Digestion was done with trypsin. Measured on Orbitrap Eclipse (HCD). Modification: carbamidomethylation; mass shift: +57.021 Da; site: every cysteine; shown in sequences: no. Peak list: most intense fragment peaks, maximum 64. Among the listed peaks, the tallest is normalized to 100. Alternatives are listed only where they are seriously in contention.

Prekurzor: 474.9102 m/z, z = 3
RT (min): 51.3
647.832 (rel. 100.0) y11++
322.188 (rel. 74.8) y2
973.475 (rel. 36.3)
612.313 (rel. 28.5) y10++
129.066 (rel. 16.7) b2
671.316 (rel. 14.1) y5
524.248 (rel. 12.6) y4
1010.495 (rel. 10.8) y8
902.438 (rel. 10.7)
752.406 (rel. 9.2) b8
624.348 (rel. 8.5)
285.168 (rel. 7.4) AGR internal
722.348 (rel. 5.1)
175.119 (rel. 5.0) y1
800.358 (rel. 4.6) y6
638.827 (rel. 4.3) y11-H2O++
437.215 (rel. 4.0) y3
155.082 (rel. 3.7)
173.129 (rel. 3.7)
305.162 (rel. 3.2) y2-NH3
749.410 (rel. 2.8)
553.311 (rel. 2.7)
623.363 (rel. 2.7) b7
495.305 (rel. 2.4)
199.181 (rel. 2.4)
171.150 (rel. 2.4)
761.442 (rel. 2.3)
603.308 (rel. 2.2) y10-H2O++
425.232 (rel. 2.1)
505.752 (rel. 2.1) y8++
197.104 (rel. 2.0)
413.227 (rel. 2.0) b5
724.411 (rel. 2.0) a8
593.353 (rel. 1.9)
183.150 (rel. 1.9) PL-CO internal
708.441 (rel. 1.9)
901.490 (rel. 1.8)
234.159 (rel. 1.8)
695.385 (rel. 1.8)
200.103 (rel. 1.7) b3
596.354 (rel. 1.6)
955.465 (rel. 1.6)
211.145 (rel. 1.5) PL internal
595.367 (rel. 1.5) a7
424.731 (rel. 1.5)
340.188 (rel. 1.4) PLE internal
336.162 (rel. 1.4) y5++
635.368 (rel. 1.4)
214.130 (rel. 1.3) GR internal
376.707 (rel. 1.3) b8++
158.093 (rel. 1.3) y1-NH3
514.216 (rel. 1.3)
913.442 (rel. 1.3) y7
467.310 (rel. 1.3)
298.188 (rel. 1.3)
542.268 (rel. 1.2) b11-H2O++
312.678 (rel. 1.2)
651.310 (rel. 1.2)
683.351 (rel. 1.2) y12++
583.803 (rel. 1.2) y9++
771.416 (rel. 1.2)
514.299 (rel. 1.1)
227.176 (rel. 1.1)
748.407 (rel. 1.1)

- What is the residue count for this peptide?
  13 amino acid residues.

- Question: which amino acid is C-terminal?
  R (arginine).

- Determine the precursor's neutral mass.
  That works out to 1421.709 Da: (m/z − 1.00728) × 3.

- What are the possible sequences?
  GAAGRPLEFSDFR
Estimated confidence: very strong